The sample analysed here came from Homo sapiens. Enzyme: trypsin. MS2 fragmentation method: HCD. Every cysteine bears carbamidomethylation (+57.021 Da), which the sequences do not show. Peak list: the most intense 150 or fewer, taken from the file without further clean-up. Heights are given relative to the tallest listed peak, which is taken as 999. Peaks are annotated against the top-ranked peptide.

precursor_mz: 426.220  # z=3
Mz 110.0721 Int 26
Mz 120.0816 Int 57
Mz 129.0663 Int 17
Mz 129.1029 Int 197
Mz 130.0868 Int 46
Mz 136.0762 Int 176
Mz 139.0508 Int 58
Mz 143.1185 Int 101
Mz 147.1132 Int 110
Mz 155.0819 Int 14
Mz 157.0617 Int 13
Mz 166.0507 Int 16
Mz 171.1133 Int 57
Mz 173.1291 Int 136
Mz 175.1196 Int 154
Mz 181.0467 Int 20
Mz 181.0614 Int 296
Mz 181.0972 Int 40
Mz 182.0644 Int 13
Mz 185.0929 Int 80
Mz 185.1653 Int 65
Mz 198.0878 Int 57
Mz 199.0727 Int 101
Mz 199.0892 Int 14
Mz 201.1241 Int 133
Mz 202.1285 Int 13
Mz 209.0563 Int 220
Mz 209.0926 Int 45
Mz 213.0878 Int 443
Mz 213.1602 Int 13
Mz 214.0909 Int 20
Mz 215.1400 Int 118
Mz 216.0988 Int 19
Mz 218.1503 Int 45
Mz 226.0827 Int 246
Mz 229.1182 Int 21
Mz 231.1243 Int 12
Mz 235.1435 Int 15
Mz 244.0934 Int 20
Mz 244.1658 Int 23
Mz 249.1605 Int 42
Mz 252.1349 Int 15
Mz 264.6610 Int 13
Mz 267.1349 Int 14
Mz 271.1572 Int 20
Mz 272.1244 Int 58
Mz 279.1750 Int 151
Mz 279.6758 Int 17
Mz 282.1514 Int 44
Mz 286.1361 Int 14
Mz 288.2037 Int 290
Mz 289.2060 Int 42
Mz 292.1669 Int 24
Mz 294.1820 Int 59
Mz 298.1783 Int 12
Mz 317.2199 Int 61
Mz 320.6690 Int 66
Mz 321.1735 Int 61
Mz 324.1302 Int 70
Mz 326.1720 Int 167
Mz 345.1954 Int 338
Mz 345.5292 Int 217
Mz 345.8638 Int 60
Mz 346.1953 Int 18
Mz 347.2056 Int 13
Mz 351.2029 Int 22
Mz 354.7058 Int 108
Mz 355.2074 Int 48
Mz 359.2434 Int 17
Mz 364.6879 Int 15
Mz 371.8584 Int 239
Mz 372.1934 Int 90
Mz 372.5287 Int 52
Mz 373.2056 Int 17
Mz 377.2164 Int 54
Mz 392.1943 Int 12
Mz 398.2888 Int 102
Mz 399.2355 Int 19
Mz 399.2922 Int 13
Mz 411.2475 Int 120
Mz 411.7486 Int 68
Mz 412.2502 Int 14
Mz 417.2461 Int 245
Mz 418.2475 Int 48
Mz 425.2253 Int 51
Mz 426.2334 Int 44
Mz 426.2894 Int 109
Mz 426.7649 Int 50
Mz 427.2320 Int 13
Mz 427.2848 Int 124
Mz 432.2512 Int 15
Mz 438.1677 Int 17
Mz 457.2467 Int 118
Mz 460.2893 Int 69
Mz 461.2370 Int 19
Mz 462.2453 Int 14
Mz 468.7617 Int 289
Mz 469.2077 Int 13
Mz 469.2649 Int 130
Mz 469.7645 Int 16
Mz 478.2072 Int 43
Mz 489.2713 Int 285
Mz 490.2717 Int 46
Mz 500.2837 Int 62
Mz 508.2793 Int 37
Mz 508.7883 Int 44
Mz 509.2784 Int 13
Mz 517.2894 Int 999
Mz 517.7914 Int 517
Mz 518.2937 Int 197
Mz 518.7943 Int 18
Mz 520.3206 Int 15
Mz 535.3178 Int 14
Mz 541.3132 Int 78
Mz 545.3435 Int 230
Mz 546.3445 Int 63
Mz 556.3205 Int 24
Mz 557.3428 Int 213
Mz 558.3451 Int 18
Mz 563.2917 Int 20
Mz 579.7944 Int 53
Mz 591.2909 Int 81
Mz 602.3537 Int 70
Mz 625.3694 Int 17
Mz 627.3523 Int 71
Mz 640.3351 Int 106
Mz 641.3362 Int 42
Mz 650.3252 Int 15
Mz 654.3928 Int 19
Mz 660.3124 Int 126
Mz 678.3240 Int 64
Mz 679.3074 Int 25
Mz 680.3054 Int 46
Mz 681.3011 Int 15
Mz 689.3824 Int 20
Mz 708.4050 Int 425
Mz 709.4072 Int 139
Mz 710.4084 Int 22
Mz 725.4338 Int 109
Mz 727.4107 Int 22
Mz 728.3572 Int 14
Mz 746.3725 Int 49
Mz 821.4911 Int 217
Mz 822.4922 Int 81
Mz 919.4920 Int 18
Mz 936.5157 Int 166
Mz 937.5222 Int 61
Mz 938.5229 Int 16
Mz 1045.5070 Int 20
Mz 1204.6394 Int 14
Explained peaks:
y1: 175.12
y2: 288.20
y3: 417.25
y4: 545.34
y5: 708.41
y5++: 354.71
y6: 821.49
y6++: 411.25
y7: 936.52
y7++: 468.76
y8++: 517.29
y8+++: 345.20
b2: 244.09
y3-H2O: 399.24
y4-NH3++: 264.66
y7-NH3: 919.49
y8-H2O++: 508.28
b2-H2O: 226.08
b4-H2O: 438.17
a2: 216.10
int(PDI): 326.17
int(PDIYKE): 746.37
Y immonium: 136.08
y2 isotope: 289.21
y8+++ isotope: 345.53
y8+++ 2nd isotope: 345.86
y8+++ 3rd isotope: 346.20
y5++ isotope: 355.21
y6++ isotope: 411.75
y6++ 2nd isotope: 412.25
y3 isotope: 418.25
y7++ isotope: 469.26
y7++ 2nd isotope: 469.76
y8++ isotope: 517.79
y8++ 2nd isotope: 518.29
y8++ 3rd isotope: 518.79
y4 isotope: 546.34
y5 isotope: 709.41
y5 2nd isotope: 710.41
y6 isotope: 822.49
y7 isotope: 937.52
y7 2nd isotope: 938.52
Sequence: ENPDIYKELR (90%)
Chemical formula: C56H89N15O19
Calculated mass: 1275.6459 Da
Backbone bonds with an ion: 8 of 9
Protein: WW domain-binding protein 11 (WBP11, Q9Y2W2)
Order not fixed by the main ion series: E1-N2